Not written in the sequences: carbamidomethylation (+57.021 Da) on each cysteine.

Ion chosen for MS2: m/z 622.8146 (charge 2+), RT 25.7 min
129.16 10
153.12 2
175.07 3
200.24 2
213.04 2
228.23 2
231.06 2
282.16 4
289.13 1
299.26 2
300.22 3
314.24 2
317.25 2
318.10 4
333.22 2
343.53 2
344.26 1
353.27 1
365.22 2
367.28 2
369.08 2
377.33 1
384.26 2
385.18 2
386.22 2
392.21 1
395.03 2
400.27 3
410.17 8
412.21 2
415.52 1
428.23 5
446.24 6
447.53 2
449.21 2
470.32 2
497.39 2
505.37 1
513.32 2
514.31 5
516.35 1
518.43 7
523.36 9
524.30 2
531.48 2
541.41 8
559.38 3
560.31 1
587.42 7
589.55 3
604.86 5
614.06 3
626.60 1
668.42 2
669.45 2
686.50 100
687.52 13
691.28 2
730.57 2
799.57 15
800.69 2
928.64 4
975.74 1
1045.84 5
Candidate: AGSTELPAANASR 0.99
Modified residues: none; Elemental formula: C50H85N17O20; Theoretical neutral mass: 1243.6157 Da; Error: -0.8 ppm; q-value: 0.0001; Protein match: HTH-type transcriptional regulator TtmR (ttmR, P0DX95); Position in protein: 183-195; Organism: Methylorubrum extorquens; Neutral mass: 1243.615 Da; Residues the ladder does not order: S3-T4, A9-R13
Peak assignments: 129.16 is b2, 299.26 is b4-H2O, 300.22 is b4-NH3, 428.23 is b5-H2O, 446.24 is b5, 518.43 is y5, 531.48 is a6, 541.41 is b6-H2O, 559.38 is b6, 560.31 is b6 M+1, 587.42 is y12²⁺, 589.55 is y6, 614.06 is precursor-H2O²⁺, 686.50 is y7, 687.52 is y7 M+1, 799.57 is y8, 800.69 is y8 M+1, 928.64 is y9

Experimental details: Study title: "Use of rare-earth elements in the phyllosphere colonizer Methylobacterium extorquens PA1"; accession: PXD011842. The sample analysed here came from Methylorubrum extorquens PA1. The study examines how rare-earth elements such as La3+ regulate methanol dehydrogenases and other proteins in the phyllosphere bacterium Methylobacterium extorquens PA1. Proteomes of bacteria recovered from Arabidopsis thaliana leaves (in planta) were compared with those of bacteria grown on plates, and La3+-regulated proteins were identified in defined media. Recorded for this sample: strain: PA1; material: bacterial cells. The protease here was trypsin. Instrument used: Orbitrap Fusion. Fragmentation used: HCD. Fragment m/z values are accurate only to about 0.5.